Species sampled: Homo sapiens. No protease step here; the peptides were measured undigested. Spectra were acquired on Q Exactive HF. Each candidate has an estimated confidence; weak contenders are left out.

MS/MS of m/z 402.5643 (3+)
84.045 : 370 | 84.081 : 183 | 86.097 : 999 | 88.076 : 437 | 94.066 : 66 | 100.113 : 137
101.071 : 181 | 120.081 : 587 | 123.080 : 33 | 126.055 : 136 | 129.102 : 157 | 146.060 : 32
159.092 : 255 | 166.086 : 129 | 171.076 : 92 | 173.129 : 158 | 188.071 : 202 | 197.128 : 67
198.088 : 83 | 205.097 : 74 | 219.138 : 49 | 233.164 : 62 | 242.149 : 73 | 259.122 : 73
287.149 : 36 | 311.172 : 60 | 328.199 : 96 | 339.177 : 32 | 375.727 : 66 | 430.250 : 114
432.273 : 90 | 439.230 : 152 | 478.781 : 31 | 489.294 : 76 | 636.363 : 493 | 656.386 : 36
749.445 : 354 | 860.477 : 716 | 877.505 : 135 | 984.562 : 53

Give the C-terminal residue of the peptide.
W, tryptophan.

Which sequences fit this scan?
QSLQIFRKW, 99%

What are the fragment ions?
* 84.045 = imm(Q-NH3)
* 84.081 = imm(K-NH3)
* 86.097 = imm(L/I)
* 101.071 = a1
* 120.081 = imm(F)
* 159.092 = imm(W)
* 198.088 = b2-H2O
* 205.097 = y1
* 242.149 = int. LQ
* 311.172 = b3-H2O
* 432.273 = int. FRK
* 439.230 = b4-H2O
* 489.294 = y3
* 636.363 = y4
* 749.445 = y5
* 860.477 = y6-NH3
* 877.505 = y6
* 984.562 = b8-NH3

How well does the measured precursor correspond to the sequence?
Error in ppm: -0.5 (calculated m/z 402.5645).